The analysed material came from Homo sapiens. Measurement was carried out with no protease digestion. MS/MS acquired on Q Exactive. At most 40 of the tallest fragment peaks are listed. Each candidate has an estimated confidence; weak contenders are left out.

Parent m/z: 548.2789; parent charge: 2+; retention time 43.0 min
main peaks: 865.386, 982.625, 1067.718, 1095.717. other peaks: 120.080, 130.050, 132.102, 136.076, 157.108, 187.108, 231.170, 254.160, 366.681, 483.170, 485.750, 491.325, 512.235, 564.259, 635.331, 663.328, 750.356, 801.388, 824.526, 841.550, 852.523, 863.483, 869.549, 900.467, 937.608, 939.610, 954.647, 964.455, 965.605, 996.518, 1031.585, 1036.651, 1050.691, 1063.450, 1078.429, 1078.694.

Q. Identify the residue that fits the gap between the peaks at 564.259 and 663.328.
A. A difference of 99.069 is observed; it matches valine (V), residue mass 99.068.

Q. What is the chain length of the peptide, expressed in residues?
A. 9 residues long.

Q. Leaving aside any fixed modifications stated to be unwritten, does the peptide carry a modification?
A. Yes. To be listed: oxidation on M4.

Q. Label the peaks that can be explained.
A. 132.102 y1, 136.076 imm(Y), 231.170 y2, 254.160 b2, 366.681 b6-H2O++, 564.259 b4, 635.331 a5, 663.328 b5, 750.356 b6, 801.388 b7-CH4SO, 865.386 b7, 964.455 b8

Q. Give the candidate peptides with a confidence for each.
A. RPYM[+15.9949]VSDVL
Certainty: 99%